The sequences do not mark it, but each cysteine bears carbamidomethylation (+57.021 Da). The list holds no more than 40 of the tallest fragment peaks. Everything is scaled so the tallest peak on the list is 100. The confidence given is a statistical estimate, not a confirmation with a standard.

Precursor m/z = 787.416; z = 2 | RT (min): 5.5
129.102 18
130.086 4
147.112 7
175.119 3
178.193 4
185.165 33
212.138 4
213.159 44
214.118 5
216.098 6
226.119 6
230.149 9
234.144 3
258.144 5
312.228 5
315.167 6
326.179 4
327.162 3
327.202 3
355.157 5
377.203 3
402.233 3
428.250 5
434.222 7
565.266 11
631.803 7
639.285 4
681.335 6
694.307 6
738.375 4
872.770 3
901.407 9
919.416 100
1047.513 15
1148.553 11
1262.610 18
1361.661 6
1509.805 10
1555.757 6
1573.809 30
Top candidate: VLVNTKPQEMGTEK
Confidence: near certain, 99%
Lower-ranked matches: none found
Chemical formula: C67H116N18O23S
Monoisotopic mass: 1572.8181 Da
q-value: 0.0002
Annotation:
y1-H2O	129.102
y1-NH3	130.086
y1	147.112
a2	185.165
TK-H2O internal	212.138
b2	213.159
VN internal	214.118
NT internal	216.098
PQ internal	226.119
TK internal	230.149
y2-H2O	258.144
b3	312.228
VNT internal	315.167
LVN internal	327.202
PQE internal	355.157
y3	377.203
LVNT internal	428.250
y4	434.222
y5	565.266
y11^2	631.803
y12^2	681.335
y6	694.307
y8-H2O	901.407
y8	919.416
y9	1047.513
y10	1148.553
y11	1262.610
y12	1361.661

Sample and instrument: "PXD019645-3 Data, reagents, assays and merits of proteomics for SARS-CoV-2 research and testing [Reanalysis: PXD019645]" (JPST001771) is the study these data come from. Experimental condition: material: cells. Proteolytic enzyme: trypsin. The spectra were recorded on Orbitrap Fusion Lumos.